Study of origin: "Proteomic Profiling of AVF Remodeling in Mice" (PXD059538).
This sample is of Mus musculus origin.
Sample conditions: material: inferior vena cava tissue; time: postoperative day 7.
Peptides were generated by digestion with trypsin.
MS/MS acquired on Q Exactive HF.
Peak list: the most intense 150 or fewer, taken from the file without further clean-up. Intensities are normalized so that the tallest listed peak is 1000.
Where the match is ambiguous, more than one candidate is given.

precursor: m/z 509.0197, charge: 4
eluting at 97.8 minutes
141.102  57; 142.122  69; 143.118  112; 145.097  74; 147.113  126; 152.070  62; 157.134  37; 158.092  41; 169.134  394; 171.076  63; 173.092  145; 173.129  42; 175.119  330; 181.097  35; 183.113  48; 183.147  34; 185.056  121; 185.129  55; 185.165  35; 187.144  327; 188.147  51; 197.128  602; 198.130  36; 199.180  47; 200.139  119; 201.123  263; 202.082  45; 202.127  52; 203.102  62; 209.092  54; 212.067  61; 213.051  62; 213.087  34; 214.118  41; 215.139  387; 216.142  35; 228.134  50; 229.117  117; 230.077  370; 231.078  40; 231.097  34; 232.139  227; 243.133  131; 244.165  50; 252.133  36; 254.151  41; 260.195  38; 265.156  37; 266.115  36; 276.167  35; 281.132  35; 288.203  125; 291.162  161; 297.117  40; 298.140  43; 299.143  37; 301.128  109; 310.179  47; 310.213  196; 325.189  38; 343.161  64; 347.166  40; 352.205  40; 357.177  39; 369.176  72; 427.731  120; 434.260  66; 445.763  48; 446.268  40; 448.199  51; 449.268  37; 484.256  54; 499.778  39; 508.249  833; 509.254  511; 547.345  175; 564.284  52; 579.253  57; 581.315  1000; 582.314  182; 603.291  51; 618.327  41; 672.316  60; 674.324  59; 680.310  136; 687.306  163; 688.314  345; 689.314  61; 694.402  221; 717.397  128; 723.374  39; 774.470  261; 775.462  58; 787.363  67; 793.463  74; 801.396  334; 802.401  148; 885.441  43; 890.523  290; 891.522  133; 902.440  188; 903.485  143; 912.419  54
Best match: VNC(cam)EGQGLTALPVIPAHTR
Probability correct: 0.99
Mods: carbamidomethylation on C3; Calculated mass: 2032.0524 Da; Share of listed intensity explained: 25%; Cleavages seen: 9 of 18; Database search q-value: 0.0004; Source protein: Platelet glycoprotein IX (Gp9, O88186); Protein positions: 36-54; Organism: Mus musculus; Measured neutral mass: 2032.050 Da; Order not fixed by the main ion series: V1-N2, C3-Q6, G7-L11, A16-H17
Peaks accounted for: y1-NH3+ 158.092, y1+ 175.119, b2+ 214.118, y6+++ 232.139, y7+++ 265.156, y2+ 276.167, y5++ 291.162, int LPV 310.213, y8++ 445.763, y8++ isotope 446.268, y13+++ 449.268, y4+ 484.256, y5-NH3+ 564.284, y5+ 581.315, y5+ isotope 582.314, y6+ 694.402, y7-H2O+ 775.462, y7+ 793.463, y8+ 890.523, y8+ isotope 891.522